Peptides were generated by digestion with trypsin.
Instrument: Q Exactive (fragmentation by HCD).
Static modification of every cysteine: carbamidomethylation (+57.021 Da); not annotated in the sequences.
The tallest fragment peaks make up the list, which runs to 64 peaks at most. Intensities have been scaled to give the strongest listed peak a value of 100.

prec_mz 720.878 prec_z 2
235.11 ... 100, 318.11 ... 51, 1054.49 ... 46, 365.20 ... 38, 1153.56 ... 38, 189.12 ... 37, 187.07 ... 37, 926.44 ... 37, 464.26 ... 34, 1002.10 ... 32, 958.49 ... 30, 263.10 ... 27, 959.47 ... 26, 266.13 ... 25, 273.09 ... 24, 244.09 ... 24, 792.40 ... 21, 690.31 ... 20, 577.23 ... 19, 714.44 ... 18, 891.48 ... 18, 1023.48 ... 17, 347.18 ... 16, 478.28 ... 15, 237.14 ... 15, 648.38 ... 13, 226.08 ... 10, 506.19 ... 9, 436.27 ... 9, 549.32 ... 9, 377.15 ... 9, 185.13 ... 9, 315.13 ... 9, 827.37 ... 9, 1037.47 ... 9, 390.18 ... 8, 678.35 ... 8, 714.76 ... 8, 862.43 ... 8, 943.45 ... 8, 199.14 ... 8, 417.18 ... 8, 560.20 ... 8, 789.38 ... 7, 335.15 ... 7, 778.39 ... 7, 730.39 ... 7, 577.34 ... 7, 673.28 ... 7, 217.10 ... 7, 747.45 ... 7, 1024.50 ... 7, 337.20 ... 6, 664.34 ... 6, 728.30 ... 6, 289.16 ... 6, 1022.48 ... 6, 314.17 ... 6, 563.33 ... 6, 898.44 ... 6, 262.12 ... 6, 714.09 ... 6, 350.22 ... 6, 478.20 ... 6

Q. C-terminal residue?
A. Alanine [A].

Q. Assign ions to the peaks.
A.
- 189.12: y2
- 263.10: b2
- 377.15: b3
- 506.19: b4
- 577.23: b5
- 690.31: b6
- 789.38: b7
- 926.44: b8
- 1054.49: b9
- 1153.56: b10
- 560.20: b5-17
- 673.28: b6-17
- 1037.47: b9-17
- 235.11: a2
- 898.44: a8
- 314.17: internal EAL
- 315.13: internal NEA
- 350.22: internal LVH
- 365.20: internal VHQ
- 464.26: internal VHQV
- 478.28: internal LVHQ

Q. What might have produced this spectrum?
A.
  DFNEALVHQVVVA [high]

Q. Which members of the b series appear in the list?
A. b2, b3, b4, b5, b6, b7, b8, b9 and b10.

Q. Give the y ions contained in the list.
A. y2.

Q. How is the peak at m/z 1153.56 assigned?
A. m/z 1153.56 is b10: the first 10 residues (DFNEALVHQV), charge 1+.